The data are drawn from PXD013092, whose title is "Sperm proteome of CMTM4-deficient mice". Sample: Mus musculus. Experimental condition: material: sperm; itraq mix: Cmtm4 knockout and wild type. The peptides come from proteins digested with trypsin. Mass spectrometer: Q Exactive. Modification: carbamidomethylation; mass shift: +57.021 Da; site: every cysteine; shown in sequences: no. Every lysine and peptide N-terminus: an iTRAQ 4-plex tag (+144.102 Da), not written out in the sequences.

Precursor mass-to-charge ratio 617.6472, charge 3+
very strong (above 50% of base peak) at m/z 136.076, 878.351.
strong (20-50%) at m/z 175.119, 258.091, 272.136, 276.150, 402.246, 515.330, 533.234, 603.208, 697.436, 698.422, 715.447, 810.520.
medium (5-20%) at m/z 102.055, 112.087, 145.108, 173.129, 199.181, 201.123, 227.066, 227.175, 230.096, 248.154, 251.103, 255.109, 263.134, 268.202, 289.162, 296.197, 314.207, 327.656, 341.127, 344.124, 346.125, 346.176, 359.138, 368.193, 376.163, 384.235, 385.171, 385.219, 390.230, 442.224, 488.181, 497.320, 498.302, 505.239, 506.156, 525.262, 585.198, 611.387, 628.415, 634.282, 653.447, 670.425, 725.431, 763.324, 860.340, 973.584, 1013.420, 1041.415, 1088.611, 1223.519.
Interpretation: MPCTEDYLS[-18.0106]LILNR
Est. probability: 50%
Other possibilities: none
Observed mass: 1849.920 Da
Peak annotations: 175.12 y1+ | 289.16 y2+ | 402.25 y3+ | 515.33 y4+ | 628.42 y5+ | 697.44 y6+ | 810.52 y7+ | 973.58 y8+ | 1088.61 y9+ | 276.15 b1+ | 533.23 b3+ | 634.28 b4+ | 763.32 b5+ | 878.35 b6+ | 1041.42 b7+ | 1223.52 b9+ | 272.14 y2-NH3+ | 384.24 y3-H2O+ | 385.22 y3-NH3+ | 497.32 y4-H2O+ | 498.30 y4-NH3+ | 611.39 y5-NH3+ | 860.34 b6-H2O+ | 248.15 a1+ | 505.24 a3+ | 1013.42 a7+ | 199.18 internal-LI-CO | 227.18 internal-LI | 230.10 internal-PC-CO | 258.09 internal-PC | 296.20 internal-LS[-18.0106]L | 341.13 internal-PCT-H2O | 346.13 internal-TED | 346.18 internal-YLS[-18.0106] | 359.14 internal-PCT | 488.18 internal-PCTE | 506.16 internal-CTED | 603.21 internal-PCTED | 102.06 Imm-E | 112.09 Imm-R-NH3 | 136.08 Imm-Y | 145.11 tag ion